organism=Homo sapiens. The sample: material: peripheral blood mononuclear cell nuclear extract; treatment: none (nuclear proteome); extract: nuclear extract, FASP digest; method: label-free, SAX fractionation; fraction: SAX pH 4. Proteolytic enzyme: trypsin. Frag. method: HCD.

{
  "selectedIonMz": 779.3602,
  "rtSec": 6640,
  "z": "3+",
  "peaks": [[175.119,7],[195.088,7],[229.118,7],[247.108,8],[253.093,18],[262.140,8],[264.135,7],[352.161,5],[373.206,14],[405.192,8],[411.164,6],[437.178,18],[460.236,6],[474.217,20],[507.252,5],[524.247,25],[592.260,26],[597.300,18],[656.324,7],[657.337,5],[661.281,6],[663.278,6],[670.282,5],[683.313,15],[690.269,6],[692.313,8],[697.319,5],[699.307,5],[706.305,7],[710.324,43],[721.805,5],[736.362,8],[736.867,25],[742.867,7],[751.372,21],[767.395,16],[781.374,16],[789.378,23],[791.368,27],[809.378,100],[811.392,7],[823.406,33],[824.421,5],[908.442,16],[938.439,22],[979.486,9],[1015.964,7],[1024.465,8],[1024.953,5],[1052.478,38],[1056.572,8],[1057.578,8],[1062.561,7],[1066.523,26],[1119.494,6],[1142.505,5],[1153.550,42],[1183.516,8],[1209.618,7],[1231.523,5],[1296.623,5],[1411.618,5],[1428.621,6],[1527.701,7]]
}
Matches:
  HGTDLWIDNMSSAVPN(deam)HSPEK (99%)
Mods: deamidation on N16
Theoretical neutral mass: 2335.0539 Da
Error: +2.1 ppm
Share of listed intensity explained: 63%
Backbone bonds with an ion: 15 of 20
From protein: ADP-ribosylation factor GTPase-activating protein 2 (ARFGAP2, Q8N6H7)
Residues: 129-149
Taxon: Homo sapiens
Stretches of unproven order: H1-G2, T3-D4, P15-N16, P19-K21
Ion assignments:
373.206	y3+ +PEK
460.236	y4+ +S
597.300	y5+ +H
809.378	y7+ +PN(deam)
405.192	y7++
908.442	y8+ +V
979.486	y9+ +A
1066.523	y10+ +S
1153.550	y11+ +S
195.088	b2+ +HG
411.164	b4+ +TD
524.247	b5+ +L
710.324	b6+ +W
823.406	b7+ +I
938.439	b8+ +D
1052.478	b9+ +N
1183.516	b10+ +M
592.260	b10++
1428.621	b13+ +SSA
1527.701	b14+ +V
791.368	y7-H2O+
692.313	b6-H2O+
670.282	b12-H2O++
1411.618	b13-NH3+
706.305	b13-NH3++
229.118	internal DL
253.093	internal N(deam)H
437.178	internal PN(deam)HS